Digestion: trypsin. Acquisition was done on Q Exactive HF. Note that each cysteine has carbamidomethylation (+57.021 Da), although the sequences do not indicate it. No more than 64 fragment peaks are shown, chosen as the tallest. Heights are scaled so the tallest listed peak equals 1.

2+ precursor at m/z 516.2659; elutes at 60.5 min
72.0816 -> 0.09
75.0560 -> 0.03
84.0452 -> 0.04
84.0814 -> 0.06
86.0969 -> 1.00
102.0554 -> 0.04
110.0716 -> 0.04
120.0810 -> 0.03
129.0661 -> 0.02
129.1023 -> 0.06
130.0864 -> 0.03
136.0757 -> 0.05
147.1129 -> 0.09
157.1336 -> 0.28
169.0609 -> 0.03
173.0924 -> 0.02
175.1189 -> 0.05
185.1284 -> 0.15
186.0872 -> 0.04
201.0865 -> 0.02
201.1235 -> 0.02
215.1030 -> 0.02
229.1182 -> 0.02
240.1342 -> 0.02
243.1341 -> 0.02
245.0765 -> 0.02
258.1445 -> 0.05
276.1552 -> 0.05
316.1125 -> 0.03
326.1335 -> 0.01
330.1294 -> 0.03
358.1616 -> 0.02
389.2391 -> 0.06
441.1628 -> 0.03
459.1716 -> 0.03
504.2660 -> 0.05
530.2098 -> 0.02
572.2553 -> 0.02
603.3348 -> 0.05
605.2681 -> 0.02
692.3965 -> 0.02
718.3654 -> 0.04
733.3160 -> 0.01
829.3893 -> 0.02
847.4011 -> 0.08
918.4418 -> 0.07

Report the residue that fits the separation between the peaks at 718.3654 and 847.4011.
With a residue mass of 129.0426, glutamate (E) matches the gap of 129.0357.

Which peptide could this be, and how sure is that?
LAEDVDLEK - 99%

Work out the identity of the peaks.
147.1129 is y1; 276.1552 is y2; 389.2391 is y3; 504.2660 is y4; 603.3348 is y5; 718.3654 is y6; 847.4011 is y7; 918.4418 is y8; 185.1284 is b2; 129.1023 is y1-H2O; 130.0864 is y1-NH3; 258.1445 is y2-H2O; 829.3893 is y7-H2O; 157.1336 is a2; 173.0924 is internal AE-CO; 201.0865 is internal AE; 201.1235 is internal DL-CO; 215.1030 is internal DV; 229.1182 is internal DL; 243.1341 is internal LE; 245.0765 is internal ED; 316.1125 is internal AED; 330.1294 is internal DVD; 358.1616 is internal DLE; 459.1716 is internal EDVD; 72.0816 is imm V; 84.0452 is imm E-H2O; 84.0814 is imm K-NH3; 86.0969 is imm L/I; 102.0554 is imm E